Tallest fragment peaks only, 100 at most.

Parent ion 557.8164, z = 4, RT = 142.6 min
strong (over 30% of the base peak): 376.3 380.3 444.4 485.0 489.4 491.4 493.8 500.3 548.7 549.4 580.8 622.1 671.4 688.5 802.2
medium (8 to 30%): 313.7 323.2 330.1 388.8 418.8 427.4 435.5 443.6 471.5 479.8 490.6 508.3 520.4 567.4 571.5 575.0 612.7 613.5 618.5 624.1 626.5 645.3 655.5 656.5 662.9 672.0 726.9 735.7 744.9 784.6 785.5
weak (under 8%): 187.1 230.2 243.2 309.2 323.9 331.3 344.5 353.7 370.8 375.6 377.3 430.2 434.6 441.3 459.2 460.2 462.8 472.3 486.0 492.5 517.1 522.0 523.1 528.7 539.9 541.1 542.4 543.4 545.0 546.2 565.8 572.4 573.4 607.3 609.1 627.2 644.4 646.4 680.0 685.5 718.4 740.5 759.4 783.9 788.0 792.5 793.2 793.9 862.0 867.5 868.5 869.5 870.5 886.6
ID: [+229.1629]-FMHNQVFIELNHIK[+229.1629]
Conf.: 99%
Competing matches: none in contention
Error: +1.0 ppm | Intensity explained: 53% | Backbone bonds with an ion: 12 of 13 | Protein: MAP kinase-activating death domain protein (MADD, Q8WXG6) | Residues: 1570-1583 | Precursor neutral mass: 2227.236 Da
Assignments: {"y3(2+)": 313.7, "b3(2+)": 323.2, "y1": 376.3, "b4(2+)": 380.3, "y5(2+)": 427.4, "b5(2+)": 444.4, "y2-H2O": 471.5, "y2-H2O isotope": 472.3, "y2": 489.4, "y2 isotope": 490.6, "b6(2+)": 493.8, "b2": 508.3, "y7(2+)": 548.7, "b7(2+)": 567.4, "b12(3+)": 580.8, "y13(3+) or b13(3+)": 618.5, "y8(2+)": 622.1, "b8(2+)": 624.1, "y3": 626.5, "b3": 645.3, "b3 isotope": 646.4, "y9(2+)": 671.4, "b9(2+)": 688.5, "y10(2+)": 735.7, "y4": 740.5, "b10(2+)": 744.9, "b4": 759.4, "b11(2+)": 802.2}

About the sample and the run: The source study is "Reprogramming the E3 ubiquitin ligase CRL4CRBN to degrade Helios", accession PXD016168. Source species: Homo sapiens. Conditions of this sample: run type: fraction series; strain: Jurkat; material: cells; health: T-cell acute lymphoblastic leukemia cell line; time: 4 hours; tmt channels: vehicle (DMSO) x3, ALV1 1 µM, ALV2 1 µM; fraction: 15. The proteins underwent trypsin digestion. MS/MS on Orbitrap Fusion Lumos, fragmentation by CID. Low-resolution MS/MS; allow 0.5 m/z on fragment masses.